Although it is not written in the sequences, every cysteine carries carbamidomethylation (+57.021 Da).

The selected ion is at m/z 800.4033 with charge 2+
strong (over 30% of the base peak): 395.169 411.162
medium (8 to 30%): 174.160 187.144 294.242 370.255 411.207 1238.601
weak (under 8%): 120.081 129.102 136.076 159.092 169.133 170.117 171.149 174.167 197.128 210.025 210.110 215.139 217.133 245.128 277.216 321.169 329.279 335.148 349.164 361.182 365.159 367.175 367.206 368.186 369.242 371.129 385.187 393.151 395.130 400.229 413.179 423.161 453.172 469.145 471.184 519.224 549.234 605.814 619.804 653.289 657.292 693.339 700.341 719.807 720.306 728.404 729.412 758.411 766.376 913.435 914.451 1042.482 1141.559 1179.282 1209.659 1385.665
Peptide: TIFPVEFIYEGER
Estimated confidence: secure
Calculated mass: 1598.7981 Da; Mass error: -3.8 ppm; Share of listed intensity explained: 19%; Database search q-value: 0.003; Organism: Candida albicans; Observed mass: 1598.792 Da; Residues whose order the peaks leave open: T1-I2, Y9-E10, G11-R13
Assignments:
  120.081 F immonium
  136.076 Y immonium
  187.144 a2
  197.128 b2-H2O
  215.139 b2
  361.182 y3
  619.804 y10++
  653.289 y5
  693.339 y11++
  766.376 y6
  913.435 y7
  1042.482 y8
  1141.559 y9
  1238.601 y10
  1385.665 y11

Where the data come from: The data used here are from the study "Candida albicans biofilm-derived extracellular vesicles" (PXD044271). The sample was sourced from Candida albicans. Sample details: strain: SC5314; material: biofilm-derived extracellular vesicles; medium: RPMI 1640 with HEPES; time: 48 h biofilm growth. The proteins were cleaved with trypsin. These spectra were measured on Q Exactive HF.